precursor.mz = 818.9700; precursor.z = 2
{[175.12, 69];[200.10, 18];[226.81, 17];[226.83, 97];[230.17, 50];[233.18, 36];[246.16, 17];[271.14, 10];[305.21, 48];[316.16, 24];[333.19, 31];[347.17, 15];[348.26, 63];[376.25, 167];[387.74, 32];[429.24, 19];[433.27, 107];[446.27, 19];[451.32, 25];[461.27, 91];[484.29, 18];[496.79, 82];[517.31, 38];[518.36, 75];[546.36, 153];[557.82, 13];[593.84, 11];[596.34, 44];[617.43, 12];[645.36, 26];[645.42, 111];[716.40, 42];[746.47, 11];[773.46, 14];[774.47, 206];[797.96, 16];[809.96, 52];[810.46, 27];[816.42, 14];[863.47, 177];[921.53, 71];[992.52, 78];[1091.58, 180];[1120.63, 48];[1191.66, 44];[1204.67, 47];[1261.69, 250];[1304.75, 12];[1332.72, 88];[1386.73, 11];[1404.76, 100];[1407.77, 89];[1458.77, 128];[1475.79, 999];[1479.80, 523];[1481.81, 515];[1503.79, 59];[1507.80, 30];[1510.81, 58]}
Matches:
#1 [TMTpro]-AGIVEFAQALSAR (0.99)
Formula: C67[13C]7H122N18[15N]2O21; Error: -0.9 ppm; Explained intensity: 41%; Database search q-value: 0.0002
Assigned peaks: 175.12 [y1] | 246.16 [y2] | 271.14 [int. AQA] | 305.21 [intact tag] | 316.16 [y3-17] | 333.19 [y3] | 347.17 [int. FAQ] | 348.26 [a1] | 376.25 [b1] | 429.24 [y4-17] | 433.27 [b2] | 446.27 [y4] | 517.31 [y5] | 518.36 [a3] | 546.36 [b3] | 617.43 [a4] | 645.36 [y6] | 645.42 [b4] | 716.40 [y7] | 746.47 [a5] | 774.47 [b5] | 809.96 [parent-18(2+)] | 810.46 [parent-17(2+)] | 863.47 [y8] | 921.53 [b6] | 992.52 [y9] | 1091.58 [y10] | 1120.63 [b8] | 1191.66 [b9] | 1204.67 [y11] | 1261.69 [y12] | 1304.75 [b10]

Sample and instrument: Peptides were generated by digestion with trypsin. What were the spectra measured on? Orbitrap Fusion Lumos.